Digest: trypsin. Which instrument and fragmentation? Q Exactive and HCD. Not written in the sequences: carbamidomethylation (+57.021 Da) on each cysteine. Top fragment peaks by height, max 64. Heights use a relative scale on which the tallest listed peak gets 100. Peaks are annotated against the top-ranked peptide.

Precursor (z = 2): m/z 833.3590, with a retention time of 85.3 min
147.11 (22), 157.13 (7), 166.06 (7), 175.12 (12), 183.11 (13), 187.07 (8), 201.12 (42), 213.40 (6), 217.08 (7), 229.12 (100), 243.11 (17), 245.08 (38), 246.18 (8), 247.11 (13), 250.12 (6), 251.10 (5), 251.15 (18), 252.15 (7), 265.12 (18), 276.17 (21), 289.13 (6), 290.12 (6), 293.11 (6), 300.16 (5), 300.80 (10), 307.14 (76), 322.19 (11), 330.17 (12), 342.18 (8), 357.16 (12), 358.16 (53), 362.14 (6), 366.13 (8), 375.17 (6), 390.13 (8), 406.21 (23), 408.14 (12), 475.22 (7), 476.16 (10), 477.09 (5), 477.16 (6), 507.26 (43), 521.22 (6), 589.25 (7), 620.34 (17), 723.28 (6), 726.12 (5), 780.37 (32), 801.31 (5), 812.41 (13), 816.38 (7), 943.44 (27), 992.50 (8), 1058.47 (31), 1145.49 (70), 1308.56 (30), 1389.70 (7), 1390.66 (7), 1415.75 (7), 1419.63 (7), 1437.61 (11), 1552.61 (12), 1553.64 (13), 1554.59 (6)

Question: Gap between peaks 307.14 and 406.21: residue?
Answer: The distance between the peaks is 99.07, which fits the residue mass of valine (V), 99.07.

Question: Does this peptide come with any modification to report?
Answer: Nope.

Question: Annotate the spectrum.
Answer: y1 +K at 147.11, y2 +C at 307.14, y3 +V at 406.21, y4 +T at 507.26, y5 +L at 620.34, y6 +C at 780.37, y7 +Y at 943.44, y8 +D at 1058.47, y9 +S at 1145.49, y10 +Y at 1308.56, y11 +E at 1437.61, y12 +D at 1552.61, b2 +ID at 229.12, b3 +E at 358.16, b4 +Y at 521.22, b6 +SD at 723.28, y2-H2O at 289.13, y2-NH3 at 290.12, a2 at 201.12, a3 at 330.17, internal DE-CO at 217.08, internal DE at 245.08, internal YS at 251.10, internal EY-CO at 265.12, internal EY at 293.11, internal YSD at 366.13, internal DEY-H2O at 390.13, internal DEY at 408.14

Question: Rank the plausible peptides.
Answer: IDEYSDYCLTVCK
Estimated probability: 0.99

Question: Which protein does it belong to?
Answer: UDP-glucuronosyltransferase 2B15 (Ugt2b15, P36511), residues 117 to 129; the same sequence is also encoded elsewhere (other genes: 1).

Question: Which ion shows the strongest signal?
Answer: Assignment for m/z 229.12: b2, i.e. the first 2 residues (ID), charge 1+.